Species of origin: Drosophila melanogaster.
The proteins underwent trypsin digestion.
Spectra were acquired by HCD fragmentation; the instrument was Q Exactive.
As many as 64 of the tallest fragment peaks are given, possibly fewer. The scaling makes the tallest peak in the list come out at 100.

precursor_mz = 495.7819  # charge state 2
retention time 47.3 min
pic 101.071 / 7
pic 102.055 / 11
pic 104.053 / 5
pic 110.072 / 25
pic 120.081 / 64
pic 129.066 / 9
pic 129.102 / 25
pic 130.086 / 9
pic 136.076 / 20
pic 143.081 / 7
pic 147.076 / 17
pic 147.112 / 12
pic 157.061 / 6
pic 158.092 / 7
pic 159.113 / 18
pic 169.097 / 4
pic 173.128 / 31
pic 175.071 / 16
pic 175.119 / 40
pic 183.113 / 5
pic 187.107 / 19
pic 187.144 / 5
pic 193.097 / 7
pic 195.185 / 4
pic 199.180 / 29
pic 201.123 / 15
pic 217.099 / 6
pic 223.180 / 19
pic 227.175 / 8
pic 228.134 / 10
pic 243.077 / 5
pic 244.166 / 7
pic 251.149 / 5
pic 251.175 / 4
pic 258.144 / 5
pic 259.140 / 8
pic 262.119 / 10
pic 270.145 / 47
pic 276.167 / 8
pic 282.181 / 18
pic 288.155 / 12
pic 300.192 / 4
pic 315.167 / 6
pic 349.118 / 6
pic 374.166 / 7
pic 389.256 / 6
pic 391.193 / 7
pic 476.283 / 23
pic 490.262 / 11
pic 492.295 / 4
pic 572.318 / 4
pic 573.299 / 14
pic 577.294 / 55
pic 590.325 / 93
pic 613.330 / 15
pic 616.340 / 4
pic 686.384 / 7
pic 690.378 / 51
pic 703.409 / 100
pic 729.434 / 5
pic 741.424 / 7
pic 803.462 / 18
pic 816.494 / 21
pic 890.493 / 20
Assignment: SSIINSLTR, firm, 99%
Modifications: none
Molecular formula: C41H75N13O15
Calculated mass: 989.5506 Da
Mass error: -1.3 ppm
Bond coverage: 6 of 8
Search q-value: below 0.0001
Observed mass: 989.549 Da
Annotated peaks:
* 147.076 = a2
* 157.061 = b2-H2O
* 158.092 = y1-NH3
* 175.071 = b2
* 175.119 = y1
* 259.140 = y2-NH3
* 270.145 = b3-H2O
* 276.167 = y2
* 288.155 = b3
* 315.167 = INS internal
* 476.283 = y4
* 572.318 = y5-H2O
* 573.299 = y5-NH3
* 590.325 = y5
* 686.384 = y6-NH3
* 703.409 = y6
* 816.494 = y7